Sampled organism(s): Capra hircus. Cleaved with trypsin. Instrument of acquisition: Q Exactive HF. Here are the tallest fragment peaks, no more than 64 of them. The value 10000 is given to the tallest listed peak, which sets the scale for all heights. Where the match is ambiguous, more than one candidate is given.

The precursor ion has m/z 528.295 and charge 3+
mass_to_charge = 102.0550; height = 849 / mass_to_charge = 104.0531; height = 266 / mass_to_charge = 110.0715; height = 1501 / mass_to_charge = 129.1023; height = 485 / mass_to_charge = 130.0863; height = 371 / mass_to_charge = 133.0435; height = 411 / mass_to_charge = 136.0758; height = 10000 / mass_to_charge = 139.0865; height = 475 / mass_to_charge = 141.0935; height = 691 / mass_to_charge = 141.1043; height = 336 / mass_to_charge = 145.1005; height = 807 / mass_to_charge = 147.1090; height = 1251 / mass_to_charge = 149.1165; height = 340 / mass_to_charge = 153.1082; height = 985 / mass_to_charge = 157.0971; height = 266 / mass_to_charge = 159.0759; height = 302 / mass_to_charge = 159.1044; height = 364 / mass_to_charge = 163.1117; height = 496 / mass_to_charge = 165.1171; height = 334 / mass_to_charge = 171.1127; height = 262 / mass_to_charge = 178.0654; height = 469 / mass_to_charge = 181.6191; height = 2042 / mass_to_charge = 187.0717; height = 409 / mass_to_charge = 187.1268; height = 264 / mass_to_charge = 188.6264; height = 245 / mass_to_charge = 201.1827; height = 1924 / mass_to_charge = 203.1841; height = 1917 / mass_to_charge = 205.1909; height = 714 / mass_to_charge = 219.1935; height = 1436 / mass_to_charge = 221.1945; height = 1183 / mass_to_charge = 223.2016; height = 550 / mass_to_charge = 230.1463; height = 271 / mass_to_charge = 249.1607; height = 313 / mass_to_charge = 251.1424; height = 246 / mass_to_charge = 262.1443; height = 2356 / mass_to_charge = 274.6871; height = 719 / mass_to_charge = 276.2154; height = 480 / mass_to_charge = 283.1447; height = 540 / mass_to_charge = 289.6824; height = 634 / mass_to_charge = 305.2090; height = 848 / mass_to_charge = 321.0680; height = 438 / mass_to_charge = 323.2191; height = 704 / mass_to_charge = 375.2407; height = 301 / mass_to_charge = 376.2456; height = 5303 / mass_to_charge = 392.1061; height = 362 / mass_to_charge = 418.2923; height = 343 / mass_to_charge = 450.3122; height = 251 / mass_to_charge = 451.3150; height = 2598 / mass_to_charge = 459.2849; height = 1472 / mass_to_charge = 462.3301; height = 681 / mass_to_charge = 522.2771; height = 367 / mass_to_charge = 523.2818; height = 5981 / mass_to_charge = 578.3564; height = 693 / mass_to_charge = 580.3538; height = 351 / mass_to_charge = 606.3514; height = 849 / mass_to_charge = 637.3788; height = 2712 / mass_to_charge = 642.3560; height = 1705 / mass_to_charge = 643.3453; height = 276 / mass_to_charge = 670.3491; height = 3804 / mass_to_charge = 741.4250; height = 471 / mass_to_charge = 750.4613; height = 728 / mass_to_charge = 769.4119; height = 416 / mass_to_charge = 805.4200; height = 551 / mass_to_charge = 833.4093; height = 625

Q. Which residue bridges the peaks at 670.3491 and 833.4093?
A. The match is tyrosine (Y): gap 163.0602, residue mass 163.0633.

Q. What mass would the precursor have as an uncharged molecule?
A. From (m/z − 1.00728) × 3 we get 1581.863 Da.

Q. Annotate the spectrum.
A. 451.3150 (y1), 580.3538 (y2), 637.3788 (y3), 750.4613 (y4), 376.2456 (b1), 523.2818 (b2), 670.3491 (b3), 833.4093 (b4), 459.2849 (b2-CH4SO), 606.3514 (b3-CH4SO), 769.4119 (b4-CH4SO), 642.3560 (a3), 805.4200 (a4), 159.0759 (internal GE-CO), 171.1127 (internal IG), 187.0717 (internal GE), 102.0550 (imm. E), 104.0531 (imm. M), 136.0758 (imm. Y), 305.2090 (whole tag)

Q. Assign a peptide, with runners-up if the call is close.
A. [+304.2054]-AM[+15.9949]FYIGEK[+304.2054] (very high)

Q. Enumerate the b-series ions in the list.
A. b1, b2, b3 and b4.

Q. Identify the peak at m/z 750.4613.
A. Identity of m/z 750.4613: y4 - the last 4 residues (IGEK), charge 1+.

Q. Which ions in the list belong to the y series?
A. y1, y2, y3 and y4.

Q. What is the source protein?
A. Thyroxine-binding globulin (SERPINA7, A0A452EC15), residues 375 to 382.